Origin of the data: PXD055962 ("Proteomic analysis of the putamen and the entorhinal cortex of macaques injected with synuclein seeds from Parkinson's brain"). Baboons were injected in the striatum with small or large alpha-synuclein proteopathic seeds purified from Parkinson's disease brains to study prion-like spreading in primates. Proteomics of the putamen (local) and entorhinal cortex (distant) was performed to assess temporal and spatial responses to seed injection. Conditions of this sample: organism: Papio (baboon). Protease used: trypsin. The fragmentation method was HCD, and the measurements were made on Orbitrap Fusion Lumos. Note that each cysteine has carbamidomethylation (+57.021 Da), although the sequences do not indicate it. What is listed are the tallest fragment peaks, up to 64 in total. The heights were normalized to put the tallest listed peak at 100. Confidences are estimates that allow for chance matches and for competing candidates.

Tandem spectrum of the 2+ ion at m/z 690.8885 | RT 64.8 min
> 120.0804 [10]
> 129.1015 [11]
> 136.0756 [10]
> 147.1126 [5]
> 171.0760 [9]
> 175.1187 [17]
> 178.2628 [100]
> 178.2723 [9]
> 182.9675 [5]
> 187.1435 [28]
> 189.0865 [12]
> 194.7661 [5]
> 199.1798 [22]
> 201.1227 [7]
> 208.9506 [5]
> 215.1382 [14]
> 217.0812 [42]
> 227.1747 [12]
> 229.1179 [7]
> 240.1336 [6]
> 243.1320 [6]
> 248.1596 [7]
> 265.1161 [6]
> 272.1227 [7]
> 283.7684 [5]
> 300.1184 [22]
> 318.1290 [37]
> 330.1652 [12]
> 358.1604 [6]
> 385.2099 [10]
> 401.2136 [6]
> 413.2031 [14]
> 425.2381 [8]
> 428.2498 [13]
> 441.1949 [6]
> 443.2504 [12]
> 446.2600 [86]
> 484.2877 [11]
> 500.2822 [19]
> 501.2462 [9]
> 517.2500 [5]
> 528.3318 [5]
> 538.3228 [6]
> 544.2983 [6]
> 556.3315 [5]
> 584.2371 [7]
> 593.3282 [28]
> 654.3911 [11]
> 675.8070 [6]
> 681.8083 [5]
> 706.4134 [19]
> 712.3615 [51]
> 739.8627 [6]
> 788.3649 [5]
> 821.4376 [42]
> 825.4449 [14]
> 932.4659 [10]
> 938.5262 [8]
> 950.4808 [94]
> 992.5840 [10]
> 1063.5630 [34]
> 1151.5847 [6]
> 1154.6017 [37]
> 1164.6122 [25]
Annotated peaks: 175.1187 y1+; 401.2136 y3+; 500.2822 y4+; 712.3615 y6+; 825.4449 y7+; 938.5262 y8+; 1154.6017 y10+; 227.1747 b2+; 443.2504 b4+; 556.3315 b5+; 425.2381 b4-H2O+; 538.3228 b5-H2O+; 199.1798 a2+; 330.1652 int. ISE; 441.1949 int. DVPE
Best candidate: LISELLPDVPER
Confidence: 99%
Molecular formula: C62H105N15O20
Calculated monoisotopic mass: 1379.7660 Da
Precursor error: -2.6 ppm
Share of listed intensity explained: 22%
Protein: Sorbin and SH3 domain containing 2 (SORBS2, A0A2I3N7P2)
Residues: 860-871
Neutral mass: 1379.762 Da
Stretches of unproven order: S3-E4, P7-D8, P10-E11
Likely also present: TDTLEDLFPTTK [z=2] - 147.1126 y1+; 217.0812 b2+; 248.1596 y2+; 318.1290 b3+; 446.2600 y4+; 593.3282 y5+; 706.4134 y6+; 788.3649 b7+; 821.4376 y7+; 950.4808 y8+; 1063.5630 y9+; 1164.6122 y10+